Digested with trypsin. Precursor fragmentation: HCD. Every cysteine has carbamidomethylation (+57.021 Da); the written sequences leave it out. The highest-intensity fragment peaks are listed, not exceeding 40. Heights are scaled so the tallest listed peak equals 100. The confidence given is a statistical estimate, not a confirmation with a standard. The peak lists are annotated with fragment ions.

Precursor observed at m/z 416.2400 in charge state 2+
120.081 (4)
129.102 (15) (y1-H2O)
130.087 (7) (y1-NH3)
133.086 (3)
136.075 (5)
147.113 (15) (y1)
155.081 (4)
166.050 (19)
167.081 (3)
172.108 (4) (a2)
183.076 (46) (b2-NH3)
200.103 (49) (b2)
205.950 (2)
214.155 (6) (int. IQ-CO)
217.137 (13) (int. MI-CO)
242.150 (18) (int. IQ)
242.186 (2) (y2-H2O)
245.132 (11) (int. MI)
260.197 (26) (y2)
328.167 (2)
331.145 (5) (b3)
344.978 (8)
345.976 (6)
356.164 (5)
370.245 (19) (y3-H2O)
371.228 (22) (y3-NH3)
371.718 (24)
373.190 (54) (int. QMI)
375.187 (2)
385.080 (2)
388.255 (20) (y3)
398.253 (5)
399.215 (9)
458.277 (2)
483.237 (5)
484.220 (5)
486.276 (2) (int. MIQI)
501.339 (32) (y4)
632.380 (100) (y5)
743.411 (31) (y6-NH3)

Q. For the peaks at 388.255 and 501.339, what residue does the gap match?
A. Gap 113.084: leucine or isoleucine (L/I), residue mass 113.084.

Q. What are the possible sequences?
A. AQMIQIK (prob. 0.90)

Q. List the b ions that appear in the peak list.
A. b2 and b3.